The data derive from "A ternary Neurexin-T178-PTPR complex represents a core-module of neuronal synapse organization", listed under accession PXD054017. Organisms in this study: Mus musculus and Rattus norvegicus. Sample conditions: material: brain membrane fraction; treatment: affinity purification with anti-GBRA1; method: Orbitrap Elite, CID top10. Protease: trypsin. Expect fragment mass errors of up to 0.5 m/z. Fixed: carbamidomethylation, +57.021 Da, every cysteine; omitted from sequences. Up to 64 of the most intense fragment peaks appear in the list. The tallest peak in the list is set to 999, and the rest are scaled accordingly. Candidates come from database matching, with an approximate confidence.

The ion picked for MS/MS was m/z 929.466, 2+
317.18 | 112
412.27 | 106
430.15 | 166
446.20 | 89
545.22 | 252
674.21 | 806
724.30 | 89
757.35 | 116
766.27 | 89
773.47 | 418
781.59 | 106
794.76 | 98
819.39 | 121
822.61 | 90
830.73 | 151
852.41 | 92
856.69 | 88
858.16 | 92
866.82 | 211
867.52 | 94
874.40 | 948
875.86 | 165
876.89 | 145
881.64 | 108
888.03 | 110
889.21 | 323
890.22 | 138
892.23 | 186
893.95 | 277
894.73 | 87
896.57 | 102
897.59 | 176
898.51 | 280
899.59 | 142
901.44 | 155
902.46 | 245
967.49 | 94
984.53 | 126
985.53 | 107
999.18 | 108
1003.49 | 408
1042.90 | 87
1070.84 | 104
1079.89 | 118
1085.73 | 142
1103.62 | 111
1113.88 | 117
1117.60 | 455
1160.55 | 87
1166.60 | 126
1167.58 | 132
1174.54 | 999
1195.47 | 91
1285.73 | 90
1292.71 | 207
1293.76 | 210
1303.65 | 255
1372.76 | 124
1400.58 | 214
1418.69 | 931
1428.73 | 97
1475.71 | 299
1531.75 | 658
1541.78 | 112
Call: GVGIIS[Formyl]EGNETVEDIAAR
Match confidence: 90%
Elemental formula: C77H128N22O31
Calculated mass: 1856.9116 Da
Cleavages seen: 12 of 17
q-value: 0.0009
Neutral mass: 1856.917 Da
Order not shown by the fragments: G1-I4, A16-R18
Peak labels: 317.18 -> y3; 412.27 -> a5 or y4-H2O; 430.15 -> y4; 545.22 -> y5; 674.21 -> y6; 766.27 -> y14^2; 773.47 -> y7; 874.40 -> y8; 967.49 -> b10-NH3; 984.53 -> b10; 1003.49 -> y9; 1117.60 -> y10; 1166.60 -> b12-H2O; 1167.58 -> b12-NH3; 1174.54 -> y11; 1303.65 -> y12; 1400.58 -> y13-H2O or a14; 1418.69 -> y13; 1428.73 -> b14; 1531.75 -> y14; 1541.78 -> b15